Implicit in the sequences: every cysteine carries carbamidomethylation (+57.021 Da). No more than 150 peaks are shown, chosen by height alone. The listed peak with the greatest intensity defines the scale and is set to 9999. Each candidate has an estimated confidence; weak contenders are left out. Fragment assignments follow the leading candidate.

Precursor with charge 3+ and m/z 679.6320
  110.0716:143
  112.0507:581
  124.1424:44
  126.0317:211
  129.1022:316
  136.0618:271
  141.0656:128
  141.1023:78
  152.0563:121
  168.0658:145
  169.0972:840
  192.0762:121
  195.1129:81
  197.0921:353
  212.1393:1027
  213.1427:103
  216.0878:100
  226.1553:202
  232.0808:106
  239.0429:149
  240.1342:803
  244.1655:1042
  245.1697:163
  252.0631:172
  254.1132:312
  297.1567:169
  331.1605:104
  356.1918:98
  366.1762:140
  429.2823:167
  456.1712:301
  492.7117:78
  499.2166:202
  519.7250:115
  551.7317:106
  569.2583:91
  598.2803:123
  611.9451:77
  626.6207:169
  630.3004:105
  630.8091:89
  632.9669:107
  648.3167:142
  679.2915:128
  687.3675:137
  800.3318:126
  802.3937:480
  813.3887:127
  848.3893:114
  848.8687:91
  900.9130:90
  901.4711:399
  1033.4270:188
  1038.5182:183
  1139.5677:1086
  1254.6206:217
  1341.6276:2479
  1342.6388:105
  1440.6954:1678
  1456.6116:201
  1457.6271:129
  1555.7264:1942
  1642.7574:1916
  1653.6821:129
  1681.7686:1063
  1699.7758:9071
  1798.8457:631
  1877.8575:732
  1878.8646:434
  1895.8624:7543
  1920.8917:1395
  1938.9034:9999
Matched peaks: 244.17 -> y2, 429.28 -> y4, 687.37 -> y6, 802.39 -> y7, 901.47 -> y8, 1038.52 -> y9, 1139.57 -> y10, 1341.63 -> y12, 1440.70 -> y13, 1555.73 -> y14, 1642.76 -> y15, 1699.78 -> y16, 1798.85 -> y17, 239.04 -> b2, 129.10 -> y1-H2O, 226.16 -> y2-H2O, 1681.77 -> y16-H2O, 141.07 -> b2-H3PO4, 240.13 -> b3-H3PO4, 297.16 -> b4-H3PO4, 499.22 -> b6-H3PO4, 598.28 -> b7-H3PO4, 519.73 -> b11-H3PO4++, 569.26 -> b12-H3PO4++, 110.07 -> Imm-H, 245.17 -> y2 isotope, 1342.64 -> y12 isotope
Best candidate: AS[Phospho]VGSDVSDTHVDEEGKPK (confidence 99%)
PTMs: phosphorylation on S2 | Calculated monoisotopic mass: 2035.8736 Da | Precursor mass error: +0.3 ppm | Share of listed intensity explained: 47% | Backbone bonds with an ion: 13 of 18 | Species: Exaiptasia diaphana | Measured neutral mass: 2035.874 Da | Order not fixed by the main ion series: A1-S2, S8-D9, G16-K17, P18-K19

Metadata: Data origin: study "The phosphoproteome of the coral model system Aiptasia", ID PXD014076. Organism(s): Exaiptasia diaphana. Experimental condition: material: whole anemones; extract: TiO2 phosphopeptide enrichment after high pH fractionation. The protease used was trypsin. Processing: isotope clusters collapsed and converted to charge 1; other peaks left as measured.